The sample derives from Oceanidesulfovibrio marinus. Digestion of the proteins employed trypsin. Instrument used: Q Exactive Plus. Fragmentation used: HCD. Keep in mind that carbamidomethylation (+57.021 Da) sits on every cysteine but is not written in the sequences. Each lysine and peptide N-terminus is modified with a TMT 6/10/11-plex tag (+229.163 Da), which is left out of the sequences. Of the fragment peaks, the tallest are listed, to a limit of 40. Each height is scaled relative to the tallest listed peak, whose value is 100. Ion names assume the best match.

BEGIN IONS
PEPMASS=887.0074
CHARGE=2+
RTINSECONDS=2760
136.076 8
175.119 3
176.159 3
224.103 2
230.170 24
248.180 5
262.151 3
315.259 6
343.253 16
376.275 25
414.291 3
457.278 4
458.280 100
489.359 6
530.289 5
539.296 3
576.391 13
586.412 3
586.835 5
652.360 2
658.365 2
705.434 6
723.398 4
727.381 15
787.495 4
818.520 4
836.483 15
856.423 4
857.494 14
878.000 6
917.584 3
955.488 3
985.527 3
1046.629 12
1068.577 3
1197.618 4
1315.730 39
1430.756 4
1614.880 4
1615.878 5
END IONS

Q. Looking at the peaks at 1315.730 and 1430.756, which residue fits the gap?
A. Gap: 115.026 | Match: aspartate (D) | Residue mass: 115.027

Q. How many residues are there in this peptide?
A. 12 amino acid residues.

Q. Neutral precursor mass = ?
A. 1772.000 Da, calculated as (m/z − 1.00728) × 2.

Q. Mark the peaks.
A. 458.28 (b2), 1315.73 (y10), 376.28 (y1), 230.17 (cleaved tag), 343.25 (b1), 727.38 (b5), 576.39 (y3), 1046.63 (y7), 705.43 (y4), 315.26 (a1), 489.36 (y2), 878.00 (precursor-H2O++), 818.52 (y5), 1197.62 (b9), 856.42 (b6), 1430.76 (y11), 955.49 (b7), 917.58 (y6), 1068.58 (b8), 658.37 (y10++)

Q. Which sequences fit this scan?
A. LDPGDEVIESIK, 99%

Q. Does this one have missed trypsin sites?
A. Count: 0.

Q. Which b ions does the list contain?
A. b1, b2, b5, b6, b7, b8 and b9.

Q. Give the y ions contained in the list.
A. y1, y2, y3, y4, y5, y6, y7, y10 and y11.

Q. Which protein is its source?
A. DNA-binding protein (DQK91_06515, A0A6P1ZJR2), residues 14 to 25.